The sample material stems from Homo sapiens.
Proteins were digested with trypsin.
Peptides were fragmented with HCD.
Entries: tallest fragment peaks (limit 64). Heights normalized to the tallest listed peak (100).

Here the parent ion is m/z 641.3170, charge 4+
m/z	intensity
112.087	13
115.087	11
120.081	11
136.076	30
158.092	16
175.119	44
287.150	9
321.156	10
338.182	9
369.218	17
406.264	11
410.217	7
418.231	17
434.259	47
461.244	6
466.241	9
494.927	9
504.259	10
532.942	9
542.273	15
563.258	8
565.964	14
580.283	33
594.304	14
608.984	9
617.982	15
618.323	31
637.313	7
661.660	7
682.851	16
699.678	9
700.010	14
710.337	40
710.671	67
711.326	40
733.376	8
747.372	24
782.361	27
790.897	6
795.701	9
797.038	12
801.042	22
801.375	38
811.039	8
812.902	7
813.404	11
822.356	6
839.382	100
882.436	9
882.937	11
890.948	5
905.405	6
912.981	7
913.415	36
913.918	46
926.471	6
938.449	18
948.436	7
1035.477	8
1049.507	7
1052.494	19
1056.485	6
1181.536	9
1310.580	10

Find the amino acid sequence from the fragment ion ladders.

The precursor is at m/z 641.3170, its charge is 4+, and its neutral mass is 2561.239 Da.

y series (read from the C-terminus; start 19.018, water plus a proton):
y1 175.119: +156.101 = R
y2 338.182: +163.063 = Y
y3 466.241: +128.059 = Q
y4 580.283: +114.042 = N
y5 711.326: +131.043 = M
y6 782.361: +71.035 = A
y7 839.382: +57.021 = G
y8 938.449: +99.067 = V
y9 1052.494: +114.045 = N
y10 1181.536: +129.042 = E
y11 1310.580: +129.044 = E
Delta (MH+ - last y): 1251.67 = an open gap

Putting the steps together: <1251.67>EENVGAMNQYR. This is not a full sequence.

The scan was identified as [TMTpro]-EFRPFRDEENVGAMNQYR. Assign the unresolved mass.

[TMTpro]-EFRPFRD weighs 1251.668, for the gap of 1251.67.
Whole peptide: calculated 2561.241 Da, measured 2561.239.

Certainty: 99%
Interpreted peaks: {"112.087": "immonium R-NH3", "120.081": "immonium F", "136.076": "immonium Y", "158.092": "y1-NH3", "175.119": "y1", "321.156": "y2-NH3", "338.182": "y2", "369.218": "b3++", "406.264": "a1", "418.231": "b7+++", "434.259": "b1", "461.244": "b8+++", "466.241": "y3", "504.259": "b9+++", "542.273": "b10+++", "563.258": "y4-NH3", "580.283": "y4", "594.304": "b12+++", "617.982": "b13+++", "618.323": "b7-NH3++", "661.660": "b14+++", "682.851": "b8-NH3++", "699.678": "b15+++", "700.010": "b15+++ M+1", "710.337": "y17+++", "710.671": "y17+++ M+1", "711.326": "y5", "747.372": "b9-NH3++", "782.361": "y6", "812.902": "b10++", "813.404": "b10++ M+1", "822.356": "y7-NH3", "839.382": "y7", "882.436": "b12-NH3++", "882.937": "b12-NH3++ M+1", "890.948": "b12++", "913.415": "y15++", "913.918": "y15++ M+1", "926.471": "b13++", "938.449": "y8", "1035.477": "y9-NH3", "1052.494": "y9", "1056.485": "y17-NH3++", "1181.536": "y10", "1310.580": "y11"}